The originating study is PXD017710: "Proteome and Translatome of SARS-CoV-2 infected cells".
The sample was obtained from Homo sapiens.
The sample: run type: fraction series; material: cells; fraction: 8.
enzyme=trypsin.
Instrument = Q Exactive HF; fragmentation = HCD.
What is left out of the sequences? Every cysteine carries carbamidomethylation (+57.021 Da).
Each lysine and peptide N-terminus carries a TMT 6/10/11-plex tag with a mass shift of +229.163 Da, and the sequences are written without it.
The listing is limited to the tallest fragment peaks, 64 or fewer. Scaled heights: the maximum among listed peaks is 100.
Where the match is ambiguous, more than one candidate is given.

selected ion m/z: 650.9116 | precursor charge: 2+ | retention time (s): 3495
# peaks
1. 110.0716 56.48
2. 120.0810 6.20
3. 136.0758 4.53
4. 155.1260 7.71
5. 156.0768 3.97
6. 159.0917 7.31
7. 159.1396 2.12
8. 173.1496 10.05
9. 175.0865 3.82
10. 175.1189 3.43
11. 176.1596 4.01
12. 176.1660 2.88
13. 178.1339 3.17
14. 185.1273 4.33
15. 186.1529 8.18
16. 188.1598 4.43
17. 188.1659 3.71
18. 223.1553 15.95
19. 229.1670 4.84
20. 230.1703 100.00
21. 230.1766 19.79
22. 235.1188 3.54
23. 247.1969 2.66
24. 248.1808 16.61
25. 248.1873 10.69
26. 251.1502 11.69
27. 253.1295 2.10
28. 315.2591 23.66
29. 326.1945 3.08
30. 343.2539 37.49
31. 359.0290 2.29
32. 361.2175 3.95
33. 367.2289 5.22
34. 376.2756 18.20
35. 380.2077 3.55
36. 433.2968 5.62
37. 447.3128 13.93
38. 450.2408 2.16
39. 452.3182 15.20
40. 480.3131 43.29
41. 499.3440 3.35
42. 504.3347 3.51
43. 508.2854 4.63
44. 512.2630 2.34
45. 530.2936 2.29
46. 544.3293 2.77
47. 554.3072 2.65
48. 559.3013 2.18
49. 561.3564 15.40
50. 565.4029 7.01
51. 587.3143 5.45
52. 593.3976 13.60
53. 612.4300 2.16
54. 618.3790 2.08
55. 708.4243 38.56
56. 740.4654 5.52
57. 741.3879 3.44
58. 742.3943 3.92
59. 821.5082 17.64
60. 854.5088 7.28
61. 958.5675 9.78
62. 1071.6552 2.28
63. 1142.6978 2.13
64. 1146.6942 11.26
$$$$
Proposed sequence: LHIFNAK (high)
Mods: only the fixed ones
Calculated monoisotopic mass: 1299.8069 Da
Bond coverage: 6 of 6
Organism: Homo sapiens
Measured neutral mass: 1299.809 Da
Order not fixed by the main ion series: none
Matched peaks: 110.0716 = Imm-H, 120.0810 = Imm-F, 223.1553 = int HI-CO, 230.1703 = whole tag, 251.1502 = int HI, 315.2591 = a1, 343.2539 = b1, 376.2756 = y1, 447.3128 = y2, 452.3182 = a2, 480.3131 = b2, 512.2630 = int HIFN, 544.3293 = y3-NH3, 561.3564 = y3, 565.4029 = a3, 593.3976 = b3, 708.4243 = y4, 740.4654 = b4, 821.5082 = y5, 854.5088 = b5, 958.5675 = y6